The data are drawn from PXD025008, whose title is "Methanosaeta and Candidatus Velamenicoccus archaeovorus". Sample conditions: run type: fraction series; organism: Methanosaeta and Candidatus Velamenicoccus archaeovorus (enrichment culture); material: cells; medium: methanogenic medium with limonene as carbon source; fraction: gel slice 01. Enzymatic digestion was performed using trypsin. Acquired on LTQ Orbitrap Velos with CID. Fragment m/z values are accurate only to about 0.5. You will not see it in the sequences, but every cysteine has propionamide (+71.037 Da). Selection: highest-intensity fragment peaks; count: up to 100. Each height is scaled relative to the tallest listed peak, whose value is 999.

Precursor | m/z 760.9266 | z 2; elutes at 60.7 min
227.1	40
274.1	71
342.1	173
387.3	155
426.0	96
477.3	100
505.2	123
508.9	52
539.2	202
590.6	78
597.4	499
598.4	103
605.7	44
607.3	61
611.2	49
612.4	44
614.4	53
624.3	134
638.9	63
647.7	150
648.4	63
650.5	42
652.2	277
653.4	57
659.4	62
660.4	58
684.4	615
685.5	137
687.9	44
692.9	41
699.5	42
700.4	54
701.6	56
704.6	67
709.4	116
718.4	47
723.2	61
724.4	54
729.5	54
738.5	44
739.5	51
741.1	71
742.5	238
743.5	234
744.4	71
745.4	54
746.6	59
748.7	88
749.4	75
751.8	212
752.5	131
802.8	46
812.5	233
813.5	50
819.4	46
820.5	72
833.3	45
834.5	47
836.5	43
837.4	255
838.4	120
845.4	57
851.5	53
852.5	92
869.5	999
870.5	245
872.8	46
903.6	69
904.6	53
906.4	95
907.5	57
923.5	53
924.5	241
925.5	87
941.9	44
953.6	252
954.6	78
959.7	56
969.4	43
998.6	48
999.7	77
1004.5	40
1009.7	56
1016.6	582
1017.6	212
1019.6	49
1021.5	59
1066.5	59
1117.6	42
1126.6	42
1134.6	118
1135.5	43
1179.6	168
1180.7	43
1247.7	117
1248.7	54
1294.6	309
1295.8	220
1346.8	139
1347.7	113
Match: IIDYFGQSPIIVR
Conf.: 99%
Modifications: none
Elemental formula: C72H113N17O19
Calculated monoisotopic mass: 1519.8399 Da
Error: -0.8 ppm
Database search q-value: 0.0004
Peak assignments: 227.1 = b2+; 274.1 = y2+; 342.1 = b3+; 387.3 = y3+; 477.3 = a4+; 505.2 = b4+; 597.4 = y5+; 598.4 = y5+ isotope; 624.3 = a5+; 647.7 = y11++; 652.2 = b5+; 653.4 = b5+ isotope; 684.4 = y6+; 685.5 = y6+ isotope; 709.4 = b6+; 751.8 = precursor-H2O++; 812.5 = y7+; 813.5 = y7+ isotope; 819.4 = b7-H2O+; 837.4 = b7+; 838.4 = b7+ isotope; 851.5 = y8-H2O+; 852.5 = y8-NH3+; 869.5 = y8+; 870.5 = y8+ isotope; 906.4 = b8-H2O+; 924.5 = b8+; 925.5 = b8+ isotope; 998.6 = y9-H2O+; 1004.5 = b9-NH3+; 1016.6 = y9+; 1017.6 = y9+ isotope; 1021.5 = b9+; 1117.6 = b10-NH3+; 1134.6 = b10+; 1135.5 = b10+ isotope; 1179.6 = y10+; 1180.7 = y10+ isotope; 1247.7 = b11+; 1248.7 = b11+ isotope; 1294.6 = y11+; 1295.8 = y11+ isotope; 1346.8 = b12+; 1347.7 = b12+ isotope